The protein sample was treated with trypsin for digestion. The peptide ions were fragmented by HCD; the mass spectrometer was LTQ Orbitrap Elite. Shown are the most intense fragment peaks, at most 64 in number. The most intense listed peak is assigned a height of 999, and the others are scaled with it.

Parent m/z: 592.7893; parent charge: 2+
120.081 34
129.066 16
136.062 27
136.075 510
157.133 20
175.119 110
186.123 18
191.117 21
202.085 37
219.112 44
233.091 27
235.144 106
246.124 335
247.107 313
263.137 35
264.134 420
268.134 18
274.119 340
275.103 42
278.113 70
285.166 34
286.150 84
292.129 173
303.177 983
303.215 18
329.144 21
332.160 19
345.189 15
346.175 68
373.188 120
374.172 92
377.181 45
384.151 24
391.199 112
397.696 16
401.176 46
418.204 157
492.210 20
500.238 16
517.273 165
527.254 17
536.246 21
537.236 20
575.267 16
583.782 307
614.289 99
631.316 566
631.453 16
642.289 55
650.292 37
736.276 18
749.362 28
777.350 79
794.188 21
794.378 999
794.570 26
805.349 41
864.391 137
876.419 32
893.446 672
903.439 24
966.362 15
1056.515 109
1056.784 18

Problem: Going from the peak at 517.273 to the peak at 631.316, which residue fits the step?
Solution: Gap of 114.043 observed, consistent with residue mass 114.043 for asparagine (N).

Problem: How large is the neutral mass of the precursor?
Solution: Mass (neutral) 1183.564 Da, computed as (m/z − 1.00728) × 2.

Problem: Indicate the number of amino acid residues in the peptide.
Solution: Peptide length = 9 residues.

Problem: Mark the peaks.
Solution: immonium Y (136.075); y1 (175.119); int(YV-CO) (235.144); int(YV) (263.137); a2 (264.134); b2-H2O (274.119); b2-NH3 (275.103); int(YN) (278.113); y2-H2O (285.166); y2-NH3 (286.150); b2 (292.129); y2 (303.177); int(NVD) (329.144); b3-H2O (373.188); b3-NH3 (374.172); int(VYN) (377.181); b3 (391.199); y6²⁺ (397.696); y3-NH3 (401.176); y3 (418.204); int(YNVD) (492.210); y4 (517.273); b4-H2O (536.246); b4-NH3 (537.236); precursor-H2O²⁺ (583.782); y5-NH3 (614.289); y5 (631.316); b5-H2O (650.292); b6-H2O (749.362); y6-NH3 (777.350); y6 (794.378); b7-H2O (864.391); y7-NH3 (876.419); y7 (893.446); y8 (1056.515)

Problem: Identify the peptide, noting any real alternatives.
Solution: QYVYNVDQR
Probability: 0.99
Runners-up: none

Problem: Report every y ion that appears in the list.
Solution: y1, y2, y3, y4, y5, y6, y7 and y8.

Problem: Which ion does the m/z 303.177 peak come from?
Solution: The ion y2 gives the peak at m/z 303.177; it corresponds to the last 2 residues (QR), charge 1+.

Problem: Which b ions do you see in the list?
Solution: b2 and b3.